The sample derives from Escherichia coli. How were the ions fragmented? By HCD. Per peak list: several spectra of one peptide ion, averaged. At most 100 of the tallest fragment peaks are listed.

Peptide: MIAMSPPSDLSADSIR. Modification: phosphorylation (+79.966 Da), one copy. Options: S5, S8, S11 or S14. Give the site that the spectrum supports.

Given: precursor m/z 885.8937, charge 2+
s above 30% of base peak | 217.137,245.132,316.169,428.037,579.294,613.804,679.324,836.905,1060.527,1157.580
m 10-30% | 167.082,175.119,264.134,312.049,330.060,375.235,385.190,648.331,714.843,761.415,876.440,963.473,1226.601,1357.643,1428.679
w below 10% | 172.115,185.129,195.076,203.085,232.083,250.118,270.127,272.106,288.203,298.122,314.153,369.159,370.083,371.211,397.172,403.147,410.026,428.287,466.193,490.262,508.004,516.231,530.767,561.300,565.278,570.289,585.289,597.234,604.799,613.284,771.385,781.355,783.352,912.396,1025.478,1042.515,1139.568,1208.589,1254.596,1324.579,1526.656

Putting the modification on S5 matches y11^2+ at 579.294, y10 at 1060.527 and y11 at 1157.580; putting it on S8 does not. S5, not S11, is consistent with y11^2+ at 579.294, y10 at 1060.527 and y11 at 1157.580. y11^2+ at 579.294, y10 at 1060.527 and y11 at 1157.580 can be explained by S5 but not by S14. The modification resides on S5; written in full, MIAMS(+79.97)PPSDLSADSIR.

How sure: 0.99
Peak annotations: y1 (175.119); int. IA (185.129); int. AM (203.085); a2 (217.137); b2 (245.132); y2 (288.203); b3 (316.169); int. AMS(+79.97) (370.083); y3 (375.235); int. PPSD (397.172); y4 (490.262); b5-H3PO4 (516.231); y10^2+ (530.767); y5 (561.300); y11-H2O^2+ (570.289); y11^2+ (579.294); b6-H3PO4 (613.284); y12-H3PO4^2+ (613.804); y6 (648.331); y13-H3PO4^2+ (679.324); y14-H3PO4^2+ (714.843); y7 (761.415); y15-H3PO4^2+ (771.385); p-H3PO4^2+ (836.905); y8 (876.440); b9-H3PO4 (912.396); y9 (963.473); b10-H3PO4 (1025.478); y10-H2O (1042.515); y10 (1060.527); y11-H2O (1139.568); y11 (1157.580); y12-H3PO4 (1226.601); y12 (1324.579); y13-H3PO4 (1357.643); y14-H3PO4 (1428.679); y14 (1526.656)